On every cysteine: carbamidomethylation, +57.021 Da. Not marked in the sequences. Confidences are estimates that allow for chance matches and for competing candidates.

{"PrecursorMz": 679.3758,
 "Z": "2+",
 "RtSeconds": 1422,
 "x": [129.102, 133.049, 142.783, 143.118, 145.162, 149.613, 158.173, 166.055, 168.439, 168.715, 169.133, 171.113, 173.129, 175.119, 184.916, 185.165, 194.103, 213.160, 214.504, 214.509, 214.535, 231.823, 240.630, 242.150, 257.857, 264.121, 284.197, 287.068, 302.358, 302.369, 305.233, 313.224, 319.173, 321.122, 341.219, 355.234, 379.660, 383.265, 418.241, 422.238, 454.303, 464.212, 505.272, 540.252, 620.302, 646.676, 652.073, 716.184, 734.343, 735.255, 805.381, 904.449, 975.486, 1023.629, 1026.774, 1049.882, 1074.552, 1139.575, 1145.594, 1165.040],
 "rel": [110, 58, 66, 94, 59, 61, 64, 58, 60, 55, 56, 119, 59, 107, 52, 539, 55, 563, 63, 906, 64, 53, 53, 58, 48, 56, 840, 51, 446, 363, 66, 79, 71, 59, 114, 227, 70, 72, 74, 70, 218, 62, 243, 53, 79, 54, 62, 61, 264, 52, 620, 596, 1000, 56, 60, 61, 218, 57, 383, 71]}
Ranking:
1. VIAVAVANDSVGSR, probability 99%
PTMs: none
Elemental formula: C57H100N18O20
Theoretical neutral mass: 1356.7361 Da
Precursor error: +0.7 ppm
Intensity explained: 62%
Precursor neutral mass: 1356.737 Da
Peak identities: 175.119: y1 +R | 319.173: y3 +GS | 418.241: y4 +V | 505.272: y5 +S | 620.302: y6 +D | 734.343: y7 +N | 805.381: y8 +A | 904.449: y9 +V | 975.486: y10 +A | 1074.552: y11 +V | 1145.594: y12 +A | 213.160: b2 +VI | 284.197: b3 +A | 383.265: b4 +V | 454.303: b5 +A | 185.165: a2 | 143.118: internal AV-CO | 171.113: internal AV | 242.150: internal AVA | 341.219: internal AVAV | 355.234: internal IAVA

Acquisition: The sample comes from Legionella pneumophila. Peptides were produced with trypsin as the protease. The peptide ions were fragmented by HCD; the mass spectrometer was Q Exactive.